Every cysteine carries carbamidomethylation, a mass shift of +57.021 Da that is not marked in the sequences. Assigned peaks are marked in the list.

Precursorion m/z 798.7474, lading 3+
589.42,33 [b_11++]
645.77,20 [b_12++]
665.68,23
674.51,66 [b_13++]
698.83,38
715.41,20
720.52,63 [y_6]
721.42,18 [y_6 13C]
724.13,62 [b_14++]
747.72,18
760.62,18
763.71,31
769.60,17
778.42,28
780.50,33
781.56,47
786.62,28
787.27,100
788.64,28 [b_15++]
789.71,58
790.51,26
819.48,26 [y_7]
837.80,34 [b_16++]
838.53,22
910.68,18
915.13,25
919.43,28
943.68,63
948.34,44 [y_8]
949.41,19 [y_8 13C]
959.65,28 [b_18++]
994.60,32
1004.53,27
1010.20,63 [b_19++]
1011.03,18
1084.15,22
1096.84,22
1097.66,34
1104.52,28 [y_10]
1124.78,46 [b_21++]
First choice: HAVTNNLNLEALGVEVDQTTQK [highly likely, 90%]
Modified residues: none | Calculated monoisotopic mass: 2393.2187 Da | Precursor error: +0.7 ppm | Bonds covered: 9 of 21 | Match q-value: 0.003 | Specificity: one end was not made by the enzyme | Residues the ladder does not order: H1-A11, D17-Q18, T20-Q21

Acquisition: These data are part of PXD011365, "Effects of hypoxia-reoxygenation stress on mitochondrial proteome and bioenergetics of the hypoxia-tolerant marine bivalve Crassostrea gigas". Taxon: Magallana gigas. The sample: material: gill mitochondria; extract: phosphoprotein-enriched mitochondrial proteins. Enzymatic digestion was performed using trypsin. Fragments were measured at unit resolution, so match them within 0.5 m/z.